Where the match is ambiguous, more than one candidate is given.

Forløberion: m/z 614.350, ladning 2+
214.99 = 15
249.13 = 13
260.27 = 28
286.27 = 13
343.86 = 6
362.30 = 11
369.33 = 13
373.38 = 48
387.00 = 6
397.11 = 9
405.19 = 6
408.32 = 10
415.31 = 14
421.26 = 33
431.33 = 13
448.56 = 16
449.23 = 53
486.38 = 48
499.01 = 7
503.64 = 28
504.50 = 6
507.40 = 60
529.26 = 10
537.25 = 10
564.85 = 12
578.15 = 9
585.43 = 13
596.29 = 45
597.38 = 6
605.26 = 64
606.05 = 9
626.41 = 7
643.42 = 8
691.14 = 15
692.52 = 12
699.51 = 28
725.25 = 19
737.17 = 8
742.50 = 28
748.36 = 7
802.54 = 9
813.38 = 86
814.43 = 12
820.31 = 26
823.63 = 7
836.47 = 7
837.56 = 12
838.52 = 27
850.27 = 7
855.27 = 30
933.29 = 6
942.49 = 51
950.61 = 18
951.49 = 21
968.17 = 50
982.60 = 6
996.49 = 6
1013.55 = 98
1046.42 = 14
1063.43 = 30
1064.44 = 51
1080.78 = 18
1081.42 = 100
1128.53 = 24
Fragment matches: {"y2 +IK": 260.27, "y3 +L": 373.38, "y4 +L": 486.38, "y5 +V": 585.43, "y6 +N": 699.51, "y7 +N": 813.38, "y8 +E": 942.49, "y9 +A": 1013.55, "y9++": 507.40, "y10 +D": 1128.53, "y10++": 564.85, "b2 +VD": 214.99, "b3 +A": 286.27, "b4 +E": 415.31, "b5 +N": 529.26, "b6 +N": 643.42, "b8 +VL": 855.27, "b10 +LI": 1081.42, "y9-NH3": 996.49, "b4-H2O": 397.11, "b7-NH3": 725.25, "b9-NH3": 951.49, "b10-H2O": 1063.43, "a4": 387.00, "p-H2O++": 605.26, "y7 iso1": 814.43}
Leading candidate: VDAENNVLLIK
ID confidence: confident
Alternatives: none in contention
Theoretical neutral mass: 1226.6871 Da | Explained intensity: 58% | Cleavages seen: 10 of 10 | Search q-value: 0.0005 | Organism: Acetobacterium wieringae | Order not fixed by the main ion series: none

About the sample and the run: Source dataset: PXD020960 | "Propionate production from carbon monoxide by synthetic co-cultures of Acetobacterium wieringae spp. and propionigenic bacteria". Species in the dataset: Acetobacterium wieringae and Anaerotignum neopropionicum DSM 3847. Sample details: strain: Acetobacterium wieringae strain JM + Anaerotignum neopropionicum DSM 3847; material: cell pellet; treatment: carbon monoxide with 20 mM acetate; medium: basal medium with 1 mM formate, 0.1 g/L yeast extract, 20 mM acetate, CO/N2/CO2 (50:30:20) headspace; time: day 15; extract: SDS lysate, in-gel trypsin digest; fraction: gel slice 3. The proteins had been digested by trypsin. Fragmentation was carried out by CID, with LTQ Orbitrap as the instrument. Low-resolution MS/MS; allow 0.5 m/z on fragment masses.